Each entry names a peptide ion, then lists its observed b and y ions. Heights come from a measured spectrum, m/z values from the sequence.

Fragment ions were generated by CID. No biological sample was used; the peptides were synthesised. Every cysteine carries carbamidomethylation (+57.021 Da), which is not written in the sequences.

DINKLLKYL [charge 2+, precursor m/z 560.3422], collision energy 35
229.118 21 b2
236.132 1 b4^2
295.165 80 y2
325.218 2 y5^2
343.161 11 b3
349.216 1 b6^2
389.265 3 y6^2
413.263 2 b7^2
423.260 46 y3
446.287 58 y7^2
471.256 19 b4
494.795 98 b8^2
502.829 63 y8^2
536.344 31 y4
584.340 36 b5
649.428 34 y5
697.424 100 b6
777.523 22 y6
825.519 84 b7
891.566 45 y7
988.583 7 b8
1004.650 1 y8

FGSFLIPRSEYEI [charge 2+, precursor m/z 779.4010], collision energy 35
261.145 1 y2
292.129 1 b3
424.208 1 y3
439.198 1 b4
447.222 1 y7^2
552.282 9 b5
553.250 3 y4
560.306 1 y9^2
567.801 1 b10^2
633.840 1 y10^2
640.282 1 y5
649.332 1 b11^2
665.366 27 b6
677.356 2 y11^2
713.854 18 b12^2
762.419 8 b7
796.384 2 y6
893.436 100 y7
918.520 2 b8
1005.552 2 b9
1006.520 25 y8
1119.604 7 y9
1134.594 4 b10
1266.673 1 y10
1297.658 6 b11
1353.705 1 y11
1410.726 1 y12
1426.700 1 b12

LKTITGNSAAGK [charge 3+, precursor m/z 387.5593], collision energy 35
138.089 1 y3^2
147.113 2 y1
172.121 1 b3^2
173.608 1 y4^2
204.134 2 y2
217.124 4 y5^2
242.186 10 b2
274.145 4 y6^2
275.171 22 y3
279.186 12 b5^2
302.656 6 y7^2
307.697 5 b6^2
343.234 5 b3
346.208 17 y4
353.180 25 y8^2
364.719 8 b7^2
408.235 7 b8^2
409.722 2 y9^2
433.241 19 y5
443.753 3 b9^2
456.318 10 b4
460.246 12 y10^2
524.293 100 y11^2
547.283 7 y6
557.366 6 b5
604.305 13 y7
614.387 3 b6
705.353 5 y8
728.430 1 b7
815.462 1 b8
919.484 1 y10

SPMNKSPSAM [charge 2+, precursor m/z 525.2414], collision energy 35
150.058 6 y1
185.092 15 b2
221.095 17 y2
308.127 5 y3
316.133 15 b3
323.155 1 b6^2
371.681 6 b7^2
405.180 44 y4
415.197 10 b8^2
430.175 20 b4
433.199 89 y8^2
450.716 83 b9^2
481.725 100 y9^2
492.212 33 y5
558.270 27 b5
620.307 41 y6
645.302 41 b6
734.350 93 y7
742.355 4 b7
829.387 27 b8
865.391 59 y8
900.424 51 b9
962.443 1 y9

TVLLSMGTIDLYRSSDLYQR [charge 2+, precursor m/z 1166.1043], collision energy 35
427.292 3 b4
466.241 3 y3
514.324 6 b5
579.325 100 y4
645.364 3 b6
650.836 50 y10^2
694.352 5 y5
702.385 1 b7
708.349 4 y11^2
732.400 1 b13^2
781.384 5 y6
803.433 2 b8
815.415 5 y13^2
819.432 2 b15^2
843.926 10 y14^2
868.416 18 y7
909.446 7 y15^2
916.517 3 b9
933.487 2 b17^2
1024.517 2 y8
1031.544 5 b10
1066.046 6 y18^2
1079.048 1 b19^2
1115.580 3 y19^2
1144.628 84 b11
1187.580 3 y9
1300.664 55 y10
1307.692 1 b12
1415.691 3 y11
1463.793 8 b13
1528.775 1 y12
1550.825 2 b14
1629.823 1 y13
1637.857 2 b15
1686.845 1 y14
1752.884 78 b16
1817.885 1 y15
1865.968 2 b17
1904.917 1 y16

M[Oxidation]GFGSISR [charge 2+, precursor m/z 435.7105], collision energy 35
175.119 3 y1
205.064 26 b2
231.637 1 y4^2
260.148 1 y5^2
262.151 18 y2
333.682 3 y6^2
352.133 53 b3
362.193 1 y7^2
375.235 13 y3
409.154 7 b4
462.267 14 y4
496.186 2 b5
519.289 100 y5
609.270 2 b6
666.357 25 y6
696.302 2 b7
723.378 10 y7